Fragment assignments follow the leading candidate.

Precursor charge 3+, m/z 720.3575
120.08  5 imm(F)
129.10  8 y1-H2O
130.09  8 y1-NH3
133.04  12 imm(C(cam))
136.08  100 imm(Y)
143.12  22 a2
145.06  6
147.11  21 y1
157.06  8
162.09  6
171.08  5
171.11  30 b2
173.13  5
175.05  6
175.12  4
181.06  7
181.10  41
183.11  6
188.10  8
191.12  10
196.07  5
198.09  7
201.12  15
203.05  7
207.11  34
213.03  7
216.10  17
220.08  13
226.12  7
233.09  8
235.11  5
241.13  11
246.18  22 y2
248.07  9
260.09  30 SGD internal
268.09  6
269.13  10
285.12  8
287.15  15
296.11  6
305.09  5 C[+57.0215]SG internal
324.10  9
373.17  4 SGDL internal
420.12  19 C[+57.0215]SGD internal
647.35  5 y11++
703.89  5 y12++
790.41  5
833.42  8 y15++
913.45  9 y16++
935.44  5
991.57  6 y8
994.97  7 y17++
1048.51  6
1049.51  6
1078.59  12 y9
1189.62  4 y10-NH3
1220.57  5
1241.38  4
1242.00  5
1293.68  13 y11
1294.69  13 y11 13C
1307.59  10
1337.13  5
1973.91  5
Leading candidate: IGYC[+57.0215]SGDLSQSAFREEIVK
Confidence: near certain, 99%
Monoisotopic mass: 2158.0365 Da; Explained intensity: 50%; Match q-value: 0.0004; Protein match: 3-oxoacyl-[acyl-carrier protein] reductase (MGAL_10B031958, A0A8B6BT19); Position in protein: 60-78; Organism: Mytilus galloprovincialis; Neutral mass: 2158.051 Da

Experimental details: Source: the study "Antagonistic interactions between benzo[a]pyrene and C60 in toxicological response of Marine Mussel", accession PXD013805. Source organism: Mytilus galloprovincialis. Experimental condition: material: digestive gland. enzyme=trypsin. Measurements were performed with LTQ Orbitrap Velos as the instrument.